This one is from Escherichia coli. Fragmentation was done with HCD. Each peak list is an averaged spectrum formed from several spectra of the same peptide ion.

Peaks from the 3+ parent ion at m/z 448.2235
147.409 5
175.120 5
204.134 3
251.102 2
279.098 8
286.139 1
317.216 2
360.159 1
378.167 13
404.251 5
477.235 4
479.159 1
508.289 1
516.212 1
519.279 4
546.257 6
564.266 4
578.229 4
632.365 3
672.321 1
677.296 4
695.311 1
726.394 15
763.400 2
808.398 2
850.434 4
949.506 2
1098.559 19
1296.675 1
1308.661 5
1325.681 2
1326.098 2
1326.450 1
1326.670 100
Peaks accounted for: y2 +GK = 204.134 | y3 +L = 317.216 | y4 +S = 404.251 | y5 +D = 519.279 | y6 +L = 632.365 | b2 +DY = 279.098 | b3 +V = 378.167 | b4 +V = 477.235 | b5 +S = 564.266 | b3-H2O = 360.159 | b5-H2O = 546.257 | a2 = 251.102
Proposed sequence: DYVVSM[Oxidation]LDSLGK
Match confidence: high, 99%
Backbone bonds with an ion: 9 of 11
From protein: Cytosol non-specific dipeptidase (pepD, P15288)
Position in protein: 373-384
Taxon: Escherichia coli
Stretches of unproven order: D1-Y2, G11-K12